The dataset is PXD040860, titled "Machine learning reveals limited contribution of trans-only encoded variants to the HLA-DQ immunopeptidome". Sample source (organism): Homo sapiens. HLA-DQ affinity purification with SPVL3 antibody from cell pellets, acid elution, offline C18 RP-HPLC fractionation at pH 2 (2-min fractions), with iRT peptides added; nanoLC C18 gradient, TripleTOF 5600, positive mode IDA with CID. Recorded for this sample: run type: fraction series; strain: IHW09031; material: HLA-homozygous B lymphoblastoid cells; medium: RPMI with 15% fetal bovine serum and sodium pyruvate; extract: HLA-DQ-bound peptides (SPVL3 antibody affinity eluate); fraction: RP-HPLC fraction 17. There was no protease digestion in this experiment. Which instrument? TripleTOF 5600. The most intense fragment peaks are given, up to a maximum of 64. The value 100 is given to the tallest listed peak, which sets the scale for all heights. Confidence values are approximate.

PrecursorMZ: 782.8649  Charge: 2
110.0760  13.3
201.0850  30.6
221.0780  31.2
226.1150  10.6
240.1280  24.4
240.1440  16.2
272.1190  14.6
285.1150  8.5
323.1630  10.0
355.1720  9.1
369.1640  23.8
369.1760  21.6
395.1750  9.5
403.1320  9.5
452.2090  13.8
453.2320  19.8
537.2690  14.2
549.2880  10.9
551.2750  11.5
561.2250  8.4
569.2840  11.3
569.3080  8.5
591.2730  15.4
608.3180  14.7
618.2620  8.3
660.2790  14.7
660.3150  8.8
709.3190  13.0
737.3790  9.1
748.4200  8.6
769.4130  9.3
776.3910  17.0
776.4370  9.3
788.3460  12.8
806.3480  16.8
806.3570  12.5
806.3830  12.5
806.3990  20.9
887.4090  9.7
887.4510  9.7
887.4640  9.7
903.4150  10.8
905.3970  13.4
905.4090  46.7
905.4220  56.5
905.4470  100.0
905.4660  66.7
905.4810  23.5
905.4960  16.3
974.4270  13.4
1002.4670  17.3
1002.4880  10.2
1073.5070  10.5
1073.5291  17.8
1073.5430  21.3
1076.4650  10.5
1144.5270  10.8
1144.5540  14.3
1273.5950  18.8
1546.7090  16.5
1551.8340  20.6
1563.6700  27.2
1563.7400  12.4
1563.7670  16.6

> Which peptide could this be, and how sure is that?
VPGPAEGPAEPAAEASD
ID confidence: very strong, 99%

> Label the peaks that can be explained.
b10 at 905.4470, y2 at 221.0780, AEPA internal at 369.1760, b14 at 1273.5950, b12 at 1073.5291, b9 at 776.3910, y7 at 660.2790, b7 at 608.3180, AAE internal at 272.1190, b13 at 1144.5540, PAEPAA internal at 537.2690, PGPAE internal at 452.2090, b6 at 551.2750, GPA internal at 226.1150, b11 at 1002.4880, b10-H2O at 887.4090, y4-H2O at 403.1320

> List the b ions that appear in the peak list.
b6, b7, b9, b10, b11, b12, b13 and b14.

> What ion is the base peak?
The peak at m/z 905.4470 belongs to b10, i.e. the first 10 residues (VPGPAEGPAE), charge 1+.

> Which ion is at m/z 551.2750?
The peak at m/z 551.2750 is assigned to b6, which represents the first 6 residues (VPGPAE), charge 1+.

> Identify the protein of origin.
Transmembrane protein 132A (TMEM132A, Q24JP5), residues 514 to 530.